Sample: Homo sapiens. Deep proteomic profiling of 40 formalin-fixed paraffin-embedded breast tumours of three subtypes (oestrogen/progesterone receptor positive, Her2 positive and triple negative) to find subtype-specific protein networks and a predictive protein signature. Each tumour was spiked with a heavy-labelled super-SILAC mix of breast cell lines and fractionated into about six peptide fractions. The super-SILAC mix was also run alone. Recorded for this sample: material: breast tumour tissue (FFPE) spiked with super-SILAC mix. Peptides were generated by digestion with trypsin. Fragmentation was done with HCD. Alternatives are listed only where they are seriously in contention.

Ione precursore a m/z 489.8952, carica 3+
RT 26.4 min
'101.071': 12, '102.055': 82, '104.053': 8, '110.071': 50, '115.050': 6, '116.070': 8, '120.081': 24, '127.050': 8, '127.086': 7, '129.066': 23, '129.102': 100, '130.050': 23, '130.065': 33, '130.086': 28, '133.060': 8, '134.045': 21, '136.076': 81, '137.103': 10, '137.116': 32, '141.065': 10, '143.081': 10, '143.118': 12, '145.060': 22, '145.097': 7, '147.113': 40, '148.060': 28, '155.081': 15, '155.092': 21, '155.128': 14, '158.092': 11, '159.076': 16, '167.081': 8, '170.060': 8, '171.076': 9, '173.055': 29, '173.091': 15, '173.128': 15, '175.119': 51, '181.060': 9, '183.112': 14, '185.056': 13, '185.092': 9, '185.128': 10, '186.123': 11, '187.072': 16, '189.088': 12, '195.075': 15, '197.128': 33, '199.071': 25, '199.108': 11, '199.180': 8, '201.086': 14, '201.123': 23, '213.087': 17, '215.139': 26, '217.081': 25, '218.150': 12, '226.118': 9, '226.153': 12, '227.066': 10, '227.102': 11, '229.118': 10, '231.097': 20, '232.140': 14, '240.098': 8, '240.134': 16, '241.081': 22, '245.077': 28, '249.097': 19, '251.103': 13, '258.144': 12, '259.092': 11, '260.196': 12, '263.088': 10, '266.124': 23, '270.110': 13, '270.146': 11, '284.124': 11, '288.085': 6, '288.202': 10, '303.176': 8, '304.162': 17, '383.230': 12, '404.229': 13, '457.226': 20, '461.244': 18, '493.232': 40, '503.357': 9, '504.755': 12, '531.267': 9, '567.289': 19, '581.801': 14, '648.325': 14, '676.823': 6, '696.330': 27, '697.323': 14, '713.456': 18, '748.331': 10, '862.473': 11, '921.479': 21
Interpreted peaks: imm(E) = 102.06, imm(Y) = 136.08, y1 = 175.12, b2 = 173.06, y6 = 696.33, a2 = 145.06, y8 = 921.48, y5 = 567.29, y8(2+) = 461.24, y12(2+) = 648.33, y11-H2O(2+) = 581.80, y2 = 232.14, y4 = 404.23, y9(2+) = 504.76, y1-NH3 = 158.09, y10-H2O(2+) = 531.27, y3 = 303.18, b3 = 288.09, y13(2+) = 676.82
Possible sequences:
1) N(deam)GDTASPKEYTAGR 99%
Modified residues: deamidation on N1
Theoretical neutral mass: 1466.6638 Da
Error: +0.0 ppm
Source protein: Protein disulfide-isomerase (P4HB, P07237)
Residues: 107-120
Neutral mass: 1466.664 Da